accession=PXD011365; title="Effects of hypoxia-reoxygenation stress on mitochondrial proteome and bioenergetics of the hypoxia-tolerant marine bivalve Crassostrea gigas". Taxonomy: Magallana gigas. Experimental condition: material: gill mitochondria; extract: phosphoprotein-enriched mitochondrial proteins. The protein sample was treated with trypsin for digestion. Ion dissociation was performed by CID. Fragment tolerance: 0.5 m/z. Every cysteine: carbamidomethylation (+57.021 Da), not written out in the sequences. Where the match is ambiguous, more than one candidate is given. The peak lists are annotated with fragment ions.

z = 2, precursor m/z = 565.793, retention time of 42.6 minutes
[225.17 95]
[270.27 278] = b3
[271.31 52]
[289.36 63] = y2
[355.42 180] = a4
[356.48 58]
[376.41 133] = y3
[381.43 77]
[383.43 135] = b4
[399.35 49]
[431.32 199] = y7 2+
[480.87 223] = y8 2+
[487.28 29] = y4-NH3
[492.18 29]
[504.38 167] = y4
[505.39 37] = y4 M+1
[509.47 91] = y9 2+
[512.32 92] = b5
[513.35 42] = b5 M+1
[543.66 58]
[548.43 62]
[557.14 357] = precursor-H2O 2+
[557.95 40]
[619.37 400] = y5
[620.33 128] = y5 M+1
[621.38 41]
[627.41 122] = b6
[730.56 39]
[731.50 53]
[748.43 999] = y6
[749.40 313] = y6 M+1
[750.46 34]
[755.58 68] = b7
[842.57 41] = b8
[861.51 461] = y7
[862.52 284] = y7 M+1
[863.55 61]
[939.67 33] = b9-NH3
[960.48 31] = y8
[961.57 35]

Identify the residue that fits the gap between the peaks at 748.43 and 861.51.
Observed 113.08, residue mass 113.08, matched to leucine or isoleucine (L/I).

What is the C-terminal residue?
R, that is, arginine.

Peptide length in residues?
10 residues long.

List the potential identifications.
LGVIEDQSNR - firm, 99%

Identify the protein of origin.
Endoplasmin (CGI_10025730, K1QX26), residues 300 to 309 (not unique: other genes encoding it, 2).